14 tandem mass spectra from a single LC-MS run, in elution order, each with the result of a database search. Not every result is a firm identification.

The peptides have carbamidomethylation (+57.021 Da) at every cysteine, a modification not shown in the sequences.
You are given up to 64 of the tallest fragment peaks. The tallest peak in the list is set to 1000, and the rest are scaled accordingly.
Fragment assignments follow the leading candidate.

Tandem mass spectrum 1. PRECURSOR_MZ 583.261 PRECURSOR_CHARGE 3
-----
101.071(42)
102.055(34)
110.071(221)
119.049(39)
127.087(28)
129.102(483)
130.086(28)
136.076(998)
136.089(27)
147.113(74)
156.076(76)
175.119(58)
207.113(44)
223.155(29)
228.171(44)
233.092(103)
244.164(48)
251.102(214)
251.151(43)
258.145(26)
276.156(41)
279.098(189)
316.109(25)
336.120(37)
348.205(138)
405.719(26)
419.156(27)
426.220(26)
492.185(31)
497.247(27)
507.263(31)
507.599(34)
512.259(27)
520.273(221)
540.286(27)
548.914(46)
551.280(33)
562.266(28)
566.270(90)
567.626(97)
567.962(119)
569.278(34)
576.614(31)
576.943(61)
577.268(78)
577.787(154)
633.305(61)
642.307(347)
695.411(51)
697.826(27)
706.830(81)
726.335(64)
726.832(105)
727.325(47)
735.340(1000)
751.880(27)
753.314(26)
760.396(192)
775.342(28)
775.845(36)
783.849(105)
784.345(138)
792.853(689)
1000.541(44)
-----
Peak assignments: 735.340 (y12^2), 136.076 (imm(Y)), 792.853 (y13^2), 642.307 (y10^2), 520.273 (y8^2), 110.071 (imm(H)), 251.102 (a2), 279.098 (b2), 577.787 (y9^2), 348.205 (y5^2), 784.345 (y13-NH3^2), 726.832 (y12-NH3^2), 783.849 (y13-H2O^2), 706.830 (y11^2), 726.335 (y12-H2O^2), 633.305 (y10-H2O^2), 175.119 (y1), 695.411 (y5), 101.071 (imm(Q)), 336.120 (b3), 102.055 (imm(E)), 569.278 (y9-NH3^2), 697.826 (y11-H2O^2), 426.220 (y3), 405.719 (y6^2)
Candidate peptides:
1. YDGEEDTQDLRHNR (99%)

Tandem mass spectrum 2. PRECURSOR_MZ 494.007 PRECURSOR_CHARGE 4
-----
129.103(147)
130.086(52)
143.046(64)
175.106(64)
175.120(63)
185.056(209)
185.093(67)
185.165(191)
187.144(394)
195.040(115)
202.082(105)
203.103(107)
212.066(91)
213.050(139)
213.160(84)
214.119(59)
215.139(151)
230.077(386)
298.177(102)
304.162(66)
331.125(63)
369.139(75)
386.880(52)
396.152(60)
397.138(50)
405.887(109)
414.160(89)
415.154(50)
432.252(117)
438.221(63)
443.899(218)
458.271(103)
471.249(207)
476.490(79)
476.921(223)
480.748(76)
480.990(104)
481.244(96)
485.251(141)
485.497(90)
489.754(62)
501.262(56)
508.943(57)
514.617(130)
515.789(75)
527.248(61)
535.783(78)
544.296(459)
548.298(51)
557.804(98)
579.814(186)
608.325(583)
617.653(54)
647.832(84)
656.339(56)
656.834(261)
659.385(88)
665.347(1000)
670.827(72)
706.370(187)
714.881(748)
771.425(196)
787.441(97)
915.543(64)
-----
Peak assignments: 665.347 (y12^2), 714.881 (y13^2), 608.325 (y11^2), 544.296 (y9^2), 187.144 (internal TI-CO), 230.077 (b2), 656.834 (y12-NH3^2), 476.921 (y13^3), 443.899 (y12^3), 771.425 (y14^2), 185.165 (internal IV-CO), 706.370 (y13-NH3^2), 579.814 (y10^2), 215.139 (internal TI), 213.050 (b2-NH3), 514.617 (y14^3), 432.252 (y3), 405.887 (y11^3), 203.103 (internal TT), 202.082 (a2), 458.271 (y7^2), 787.441 (y6), 212.066 (b2-H2O), 414.160 (b4-H2O), 659.385 (y5), 213.160 (internal IV), 535.783 (y9-NH3^2), 515.789 (y8^2), 185.093 (internal TT-H2O), 304.162 (y2), 915.543 (y7), 175.106 (internal TT-CO), 175.120 (y1), 331.125 (b3), 489.754 (p-NH3^4), 527.248 (b5-H2O), 214.119 (internal VN), 656.339 (y12-H2O^2), 386.880 (y10^3), 548.298 (y15^3)
Candidate peptides:
1. DNTTIVNGAGDKQNIKER (99%)

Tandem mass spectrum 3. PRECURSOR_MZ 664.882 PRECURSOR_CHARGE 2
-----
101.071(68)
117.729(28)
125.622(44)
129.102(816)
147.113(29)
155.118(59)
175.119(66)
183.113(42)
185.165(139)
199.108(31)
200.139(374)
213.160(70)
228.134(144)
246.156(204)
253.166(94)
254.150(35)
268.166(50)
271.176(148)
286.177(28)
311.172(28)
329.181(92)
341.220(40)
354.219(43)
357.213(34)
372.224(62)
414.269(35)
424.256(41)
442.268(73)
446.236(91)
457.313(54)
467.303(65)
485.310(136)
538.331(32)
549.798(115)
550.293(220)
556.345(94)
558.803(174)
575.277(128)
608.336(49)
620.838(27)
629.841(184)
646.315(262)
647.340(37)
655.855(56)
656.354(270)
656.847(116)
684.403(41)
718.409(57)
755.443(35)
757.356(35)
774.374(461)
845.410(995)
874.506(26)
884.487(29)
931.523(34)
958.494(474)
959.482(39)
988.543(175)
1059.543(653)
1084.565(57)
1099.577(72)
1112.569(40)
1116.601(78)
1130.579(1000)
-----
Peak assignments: 129.102 (y1-H2O), 550.293 (y11-NH3^2), 988.543 (y10), 558.803 (y11^2), 185.165 (a2), 549.798 (y11-H2O^2), 1116.601 (y11), 1099.577 (y11-NH3), 213.160 (b2), 101.071 (imm(Q)), 718.409 (y6), 608.336 (y12^2), 341.220 (b3), 931.523 (y9), 147.113 (y1), 874.506 (y8)
Candidate peptides:
1. LVQGGGVSLNKEK (99%)
Further peaks fit a co-eluting peptide: AKATLAQAEAEAR (2+), giving 175.119 (y1), 200.139 (b2), 246.156 (y2), 271.176 (b3), 372.224 (b4), 446.236 (y4), 485.310 (b5), 556.345 (b6), 575.277 (y5), 646.315 (y6), 684.403 (b7), 755.443 (b8), 774.374 (y7), 845.410 (y8), 884.487 (b9), 958.494 (y9), 1059.543 (y10), 1084.565 (b11), 1130.579 (y11)

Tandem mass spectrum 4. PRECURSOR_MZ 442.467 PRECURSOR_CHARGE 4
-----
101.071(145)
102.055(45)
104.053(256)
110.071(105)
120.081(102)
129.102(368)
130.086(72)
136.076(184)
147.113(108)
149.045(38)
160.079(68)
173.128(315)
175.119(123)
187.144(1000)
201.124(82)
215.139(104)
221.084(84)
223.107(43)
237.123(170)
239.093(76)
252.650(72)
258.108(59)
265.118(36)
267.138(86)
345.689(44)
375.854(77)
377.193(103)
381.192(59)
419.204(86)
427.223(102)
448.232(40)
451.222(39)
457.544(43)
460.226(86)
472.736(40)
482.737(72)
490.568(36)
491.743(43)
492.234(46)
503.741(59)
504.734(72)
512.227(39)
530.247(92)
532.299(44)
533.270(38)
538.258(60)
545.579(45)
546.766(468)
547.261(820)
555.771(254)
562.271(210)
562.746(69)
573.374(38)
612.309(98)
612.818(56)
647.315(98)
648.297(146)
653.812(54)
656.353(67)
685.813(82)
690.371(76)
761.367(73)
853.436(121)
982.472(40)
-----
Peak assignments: 648.297 (y5), 175.119 (y1), 120.081 (imm(F)), 647.315 (b5), 267.138 (y4^2), 419.204 (b3), 460.226 (y8^2), 761.367 (b6), 381.192 (y6^2), 503.741 (b9^2), 451.222 (y8-H2O^2), 533.270 (y4)
Candidate peptides:
1. FRDLDNSGTIDDKDR (90%)
Further peaks fit a co-eluting peptide: TIQEYKNCLR (3+), giving 215.139 (b2), 448.232 (y3), 690.371 (y5), 853.436 (y6), 982.472 (y7)

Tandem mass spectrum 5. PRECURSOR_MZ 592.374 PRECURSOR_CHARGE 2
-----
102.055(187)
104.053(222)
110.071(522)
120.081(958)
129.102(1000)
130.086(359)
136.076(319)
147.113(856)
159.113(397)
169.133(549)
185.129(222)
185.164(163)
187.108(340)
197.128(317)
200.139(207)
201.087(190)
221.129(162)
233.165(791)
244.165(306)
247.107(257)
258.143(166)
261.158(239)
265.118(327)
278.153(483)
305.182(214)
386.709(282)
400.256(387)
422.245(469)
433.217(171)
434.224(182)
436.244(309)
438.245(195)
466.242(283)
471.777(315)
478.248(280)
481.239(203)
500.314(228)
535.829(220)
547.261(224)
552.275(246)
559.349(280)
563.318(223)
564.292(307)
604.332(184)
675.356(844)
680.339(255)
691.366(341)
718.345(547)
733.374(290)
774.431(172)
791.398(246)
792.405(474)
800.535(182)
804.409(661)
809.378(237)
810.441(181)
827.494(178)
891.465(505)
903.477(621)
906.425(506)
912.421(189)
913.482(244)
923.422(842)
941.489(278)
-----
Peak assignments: 129.102 (y1-H2O), 147.113 (y1), 130.086 (y1-NH3), 559.349 (y5), 500.314 (y9^2), 185.129 (b2), 535.829 (y10^2), 800.535 (y7)
Candidate peptides:
1. LAAQKLPITTK (90%)
Further peaks fit a co-eluting peptide: RFENKPVVAEAVESAK (3+), giving 305.182 (y3), 433.217 (b3), 434.224 (y4), 547.261 (b4), 604.332 (y6), 675.356 (b5), 733.374 (y7), 804.409 (y8), 903.477 (y9)

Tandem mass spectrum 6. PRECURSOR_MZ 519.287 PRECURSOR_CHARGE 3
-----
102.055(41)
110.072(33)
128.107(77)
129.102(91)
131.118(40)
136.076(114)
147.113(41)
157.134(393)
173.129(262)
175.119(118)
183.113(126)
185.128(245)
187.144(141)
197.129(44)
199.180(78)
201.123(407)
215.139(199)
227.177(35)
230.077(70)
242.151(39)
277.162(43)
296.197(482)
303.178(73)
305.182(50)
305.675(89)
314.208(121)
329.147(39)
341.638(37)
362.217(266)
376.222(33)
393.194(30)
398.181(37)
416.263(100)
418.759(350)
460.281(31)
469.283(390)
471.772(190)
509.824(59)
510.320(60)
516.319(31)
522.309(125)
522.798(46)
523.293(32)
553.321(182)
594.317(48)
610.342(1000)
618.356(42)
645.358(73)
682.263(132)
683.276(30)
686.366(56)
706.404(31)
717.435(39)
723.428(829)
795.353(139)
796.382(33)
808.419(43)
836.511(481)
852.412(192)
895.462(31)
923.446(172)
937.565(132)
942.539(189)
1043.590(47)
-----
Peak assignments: 157.134 (a2), 185.128 (b2), 471.772 (y8^2), 942.539 (y8), 175.119 (y1), 686.366 (y12^2), 1043.590 (y9), 618.356 (y5), 102.055 (imm(E))
Candidate peptides:
1. ALDNVTPQVEVKSR (90%)
Further peaks fit a co-eluting peptide: VTILGHLQR (2+), giving 201.123 (b2), 303.178 (y2), 314.208 (b3), 416.263 (y3), 553.321 (y4), 610.342 (y5), 723.428 (y6), 836.511 (y7), 937.565 (y8)

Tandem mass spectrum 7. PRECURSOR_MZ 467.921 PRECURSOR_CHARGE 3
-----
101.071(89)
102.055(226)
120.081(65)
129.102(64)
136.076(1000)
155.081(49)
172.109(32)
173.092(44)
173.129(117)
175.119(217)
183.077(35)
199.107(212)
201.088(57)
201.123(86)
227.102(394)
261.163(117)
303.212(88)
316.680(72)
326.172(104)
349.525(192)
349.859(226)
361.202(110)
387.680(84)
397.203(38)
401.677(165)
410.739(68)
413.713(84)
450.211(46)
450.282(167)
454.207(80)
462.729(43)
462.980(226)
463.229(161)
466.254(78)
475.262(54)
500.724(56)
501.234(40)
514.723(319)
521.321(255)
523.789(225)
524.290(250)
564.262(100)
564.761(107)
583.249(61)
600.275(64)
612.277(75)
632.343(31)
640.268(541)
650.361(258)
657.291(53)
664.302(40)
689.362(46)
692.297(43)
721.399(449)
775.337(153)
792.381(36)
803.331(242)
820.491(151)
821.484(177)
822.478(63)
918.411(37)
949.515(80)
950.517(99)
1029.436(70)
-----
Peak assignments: 136.076 (imm(Y)), 175.119 (y1), 173.129 (a2), 201.123 (b2), 413.713 (y8^2), 689.362 (y7), 632.343 (y6)
Candidate peptides:
1. SILVYHGAADTVR (90%)
Further peaks fit a co-eluting peptide: QADREGYPEVAEAFKR (4+), giving 303.212 (y2), 450.282 (y3), 521.321 (y4), 600.275 (b5), 650.361 (y5), 721.399 (y6), 949.515 (y8)

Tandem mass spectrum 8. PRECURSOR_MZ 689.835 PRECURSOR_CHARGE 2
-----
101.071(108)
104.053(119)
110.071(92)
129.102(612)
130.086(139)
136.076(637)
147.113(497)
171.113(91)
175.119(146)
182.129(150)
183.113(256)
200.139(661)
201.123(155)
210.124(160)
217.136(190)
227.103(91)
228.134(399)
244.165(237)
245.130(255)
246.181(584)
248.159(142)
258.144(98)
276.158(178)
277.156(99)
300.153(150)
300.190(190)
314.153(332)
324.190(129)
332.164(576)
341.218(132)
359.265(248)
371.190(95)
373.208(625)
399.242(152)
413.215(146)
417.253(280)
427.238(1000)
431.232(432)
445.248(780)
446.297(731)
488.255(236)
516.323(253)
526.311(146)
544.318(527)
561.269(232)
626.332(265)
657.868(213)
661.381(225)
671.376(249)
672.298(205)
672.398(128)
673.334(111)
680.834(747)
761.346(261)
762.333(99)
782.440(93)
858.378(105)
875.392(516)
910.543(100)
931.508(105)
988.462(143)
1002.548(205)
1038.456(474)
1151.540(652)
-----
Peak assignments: 680.834 (p-H2O^2), 200.139 (a2), 1151.540 (y10), 136.076 (imm(Y)), 373.208 (y3), 129.102 (y1-H2O), 875.392 (y8), 147.113 (y1), 1038.456 (y9), 228.134 (b2), 761.346 (y7), 561.269 (y5), 672.298 (y6-H2O), 276.158 (y2), 210.124 (b2-H2O), 988.462 (b9-H2O), 130.086 (y1-NH3), 341.218 (b3), 324.190 (b3-NH3), 104.053 (imm(M)), 101.071 (a1), 258.144 (y2-H2O)
Candidate peptides:
1. QVLYNAEGMPEK (99%)

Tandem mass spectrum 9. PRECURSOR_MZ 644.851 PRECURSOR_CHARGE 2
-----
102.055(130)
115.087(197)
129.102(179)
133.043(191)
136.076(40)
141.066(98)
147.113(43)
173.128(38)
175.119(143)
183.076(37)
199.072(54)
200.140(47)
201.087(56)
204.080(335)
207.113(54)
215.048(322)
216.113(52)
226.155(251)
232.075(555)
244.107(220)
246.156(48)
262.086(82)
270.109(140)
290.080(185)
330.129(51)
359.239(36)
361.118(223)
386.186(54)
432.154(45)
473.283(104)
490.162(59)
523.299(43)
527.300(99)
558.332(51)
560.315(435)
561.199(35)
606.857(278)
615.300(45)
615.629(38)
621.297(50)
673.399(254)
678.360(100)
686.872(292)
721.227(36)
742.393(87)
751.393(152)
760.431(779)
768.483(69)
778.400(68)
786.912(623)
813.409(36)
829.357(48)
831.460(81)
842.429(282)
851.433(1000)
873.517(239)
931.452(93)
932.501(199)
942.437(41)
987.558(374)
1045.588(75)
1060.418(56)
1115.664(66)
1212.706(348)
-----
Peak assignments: 244.107 (b2), 932.501 (y9), 129.102 (y1-H2O), 102.055 (imm(E)), 831.460 (y8), 1045.588 (y10), 216.113 (a2), 200.140 (y2-H2O), 147.113 (y1), 523.299 (y10^2)
Candidate peptides:
1. GWITAEDVAKAK (90%)
Further peaks fit a co-eluting peptide: ACEAECPKNISISNIAR (3+), giving 175.119 (y1), 232.075 (b2), 246.156 (y2), 359.239 (y3), 361.118 (b3), 432.154 (b4), 473.283 (y4), 560.315 (y5), 561.199 (b5), 673.399 (y6), 721.227 (b6), 760.431 (y7), 873.517 (y8), 987.558 (y9), 1060.418 (b9), 1212.706 (y11)

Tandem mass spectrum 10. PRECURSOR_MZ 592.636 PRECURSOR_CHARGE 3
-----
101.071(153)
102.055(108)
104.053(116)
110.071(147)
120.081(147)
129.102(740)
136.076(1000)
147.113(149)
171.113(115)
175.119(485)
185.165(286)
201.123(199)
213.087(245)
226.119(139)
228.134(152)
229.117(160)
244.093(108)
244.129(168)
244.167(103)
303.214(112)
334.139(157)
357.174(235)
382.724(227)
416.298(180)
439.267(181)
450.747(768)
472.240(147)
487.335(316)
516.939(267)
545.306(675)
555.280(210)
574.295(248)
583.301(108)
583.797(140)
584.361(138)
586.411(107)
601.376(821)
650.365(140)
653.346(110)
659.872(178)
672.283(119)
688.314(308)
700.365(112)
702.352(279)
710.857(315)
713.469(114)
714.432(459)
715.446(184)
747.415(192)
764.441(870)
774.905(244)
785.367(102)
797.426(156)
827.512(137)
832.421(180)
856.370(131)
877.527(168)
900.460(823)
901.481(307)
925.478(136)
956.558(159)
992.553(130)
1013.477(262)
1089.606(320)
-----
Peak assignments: 175.119 (y1), 702.352 (y6), 574.295 (y5), 797.426 (y7-H2O), 101.071 (imm(Q)), 228.134 (a3), 120.081 (imm(F)), 102.055 (imm(E))
Candidate peptides:
1. SPAAPFTTSTLQQEAAR (60%)

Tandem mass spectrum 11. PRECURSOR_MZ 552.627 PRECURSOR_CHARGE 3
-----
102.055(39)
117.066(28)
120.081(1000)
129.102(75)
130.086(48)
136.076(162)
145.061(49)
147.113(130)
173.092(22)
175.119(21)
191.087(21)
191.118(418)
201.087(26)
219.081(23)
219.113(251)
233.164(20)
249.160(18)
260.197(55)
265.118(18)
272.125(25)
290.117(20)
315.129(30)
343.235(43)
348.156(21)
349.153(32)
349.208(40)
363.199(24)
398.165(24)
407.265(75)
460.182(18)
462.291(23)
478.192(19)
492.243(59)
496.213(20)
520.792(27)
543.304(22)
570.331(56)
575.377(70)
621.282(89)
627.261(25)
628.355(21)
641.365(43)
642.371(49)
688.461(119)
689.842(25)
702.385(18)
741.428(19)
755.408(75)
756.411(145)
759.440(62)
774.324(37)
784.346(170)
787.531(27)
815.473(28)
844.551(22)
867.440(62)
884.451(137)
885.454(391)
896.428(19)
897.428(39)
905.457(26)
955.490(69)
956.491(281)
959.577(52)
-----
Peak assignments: 120.081 (imm(F)), 784.346 (y6), 136.076 (imm(Y)), 621.282 (y5), 759.440 (b7), 492.243 (y4), 897.428 (y7), 102.055 (imm(E)), 363.199 (y3), 173.092 (b2), 175.119 (y1), 741.428 (b7-H2O)
Candidate peptides:
1. ATKFPTLIYEETSR (99%)
Further peaks fit a co-eluting peptide: FAENAYFIK (2+), giving 147.113 (y1), 219.113 (b2), 260.197 (y2), 348.156 (b3), 407.265 (y3), 570.331 (y4), 641.365 (y5), 755.408 (y6), 884.451 (y7), 955.490 (y8)

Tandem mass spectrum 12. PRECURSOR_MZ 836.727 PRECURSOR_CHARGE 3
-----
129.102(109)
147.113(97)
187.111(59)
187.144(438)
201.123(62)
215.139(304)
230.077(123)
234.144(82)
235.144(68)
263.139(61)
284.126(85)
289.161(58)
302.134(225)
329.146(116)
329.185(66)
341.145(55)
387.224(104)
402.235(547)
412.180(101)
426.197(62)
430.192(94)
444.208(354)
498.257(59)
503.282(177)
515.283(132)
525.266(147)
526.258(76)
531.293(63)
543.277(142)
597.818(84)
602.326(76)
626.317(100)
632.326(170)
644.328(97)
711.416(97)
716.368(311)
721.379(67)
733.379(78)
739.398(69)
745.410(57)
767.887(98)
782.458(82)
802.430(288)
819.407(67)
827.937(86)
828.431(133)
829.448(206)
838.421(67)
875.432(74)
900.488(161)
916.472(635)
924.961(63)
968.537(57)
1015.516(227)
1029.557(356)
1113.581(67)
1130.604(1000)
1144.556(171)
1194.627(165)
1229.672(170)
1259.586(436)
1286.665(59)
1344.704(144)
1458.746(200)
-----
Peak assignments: 1194.627 (y11), 129.102 (y1-H2O), 767.887 (y14^2), 147.113 (y1), 711.416 (y7), 597.818 (y11^2), 782.458 (y8), 875.432 (y17^2), 924.961 (y18^2), 968.537 (y9)
Candidate peptides:
1. SGNDNTAVGASPNEPEWAGSLVAHK (90%)
Further peaks fit a co-eluting peptide: VSDIDEDAINAEINR (2+), giving 289.161 (y2), 302.134 (b3), 531.293 (y4), 602.326 (y5), 716.368 (y6), 829.448 (y7), 900.488 (y8), 1015.516 (y9), 1144.556 (y10), 1259.586 (y11)

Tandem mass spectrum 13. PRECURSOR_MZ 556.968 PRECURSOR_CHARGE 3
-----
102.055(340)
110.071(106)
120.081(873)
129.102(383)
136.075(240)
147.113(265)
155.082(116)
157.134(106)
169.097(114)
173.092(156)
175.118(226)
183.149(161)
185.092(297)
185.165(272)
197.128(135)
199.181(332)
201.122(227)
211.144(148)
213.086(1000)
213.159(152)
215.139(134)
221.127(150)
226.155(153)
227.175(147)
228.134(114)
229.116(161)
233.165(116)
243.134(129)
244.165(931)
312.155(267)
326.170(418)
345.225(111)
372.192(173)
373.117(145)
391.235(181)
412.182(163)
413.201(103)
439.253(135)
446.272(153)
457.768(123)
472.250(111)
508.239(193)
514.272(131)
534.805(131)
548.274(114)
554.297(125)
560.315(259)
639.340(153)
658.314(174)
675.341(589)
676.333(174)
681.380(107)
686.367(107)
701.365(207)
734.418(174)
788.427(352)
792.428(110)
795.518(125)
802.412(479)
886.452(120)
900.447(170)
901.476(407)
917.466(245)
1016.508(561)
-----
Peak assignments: 675.341 (y6), 326.170 (internal PID), 788.427 (y7), 102.055 (a1), 560.315 (y5), 917.466 (y8), 175.118 (y1), 508.239 (b5-H2O), 658.314 (y6-NH3), 734.418 (b7-H2O), 900.447 (y8-NH3), 173.092 (a2), 639.340 (b6), 446.272 (y4), 439.253 (internal PIDI), 345.225 (y3), 686.367 (y12^2), 681.380 (internal PIDILE)
Candidate peptides:
1. EAPIDILEIDNTAVR (90%)

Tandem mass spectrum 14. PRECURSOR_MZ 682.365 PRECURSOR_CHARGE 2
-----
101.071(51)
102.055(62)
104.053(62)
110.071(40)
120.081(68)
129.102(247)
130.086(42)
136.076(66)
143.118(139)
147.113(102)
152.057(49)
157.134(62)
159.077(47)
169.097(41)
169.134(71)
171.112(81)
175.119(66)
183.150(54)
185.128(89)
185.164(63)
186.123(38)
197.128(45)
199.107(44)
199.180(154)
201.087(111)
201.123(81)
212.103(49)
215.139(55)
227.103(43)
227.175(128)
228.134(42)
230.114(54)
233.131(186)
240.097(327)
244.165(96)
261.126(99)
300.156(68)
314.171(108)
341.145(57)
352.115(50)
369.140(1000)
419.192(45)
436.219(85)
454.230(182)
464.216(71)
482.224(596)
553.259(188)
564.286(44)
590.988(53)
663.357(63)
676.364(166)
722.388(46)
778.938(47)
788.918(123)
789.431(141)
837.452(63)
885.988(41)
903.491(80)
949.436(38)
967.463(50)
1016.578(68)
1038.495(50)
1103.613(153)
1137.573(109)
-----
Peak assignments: 129.102 (y1-H2O), 233.131 (a2), 676.364 (y6), 1103.613 (y10), 147.113 (y1), 261.126 (b2), 201.123 (y2-NH3), 903.491 (y8), 120.081 (imm(F)), 1016.578 (y9), 104.053 (imm(M)), 197.128 (b2-CH4SO), 130.086 (y1-NH3)
Candidate peptides:
1. M[+15.9949]LSLNLPVFDAK (90%)

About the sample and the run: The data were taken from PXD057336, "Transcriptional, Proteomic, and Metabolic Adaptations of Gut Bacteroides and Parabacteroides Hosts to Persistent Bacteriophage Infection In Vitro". The protease used was trypsin. The measurements used Orbitrap Exploris 480 as the mass spectrometer and HCD for fragmentation.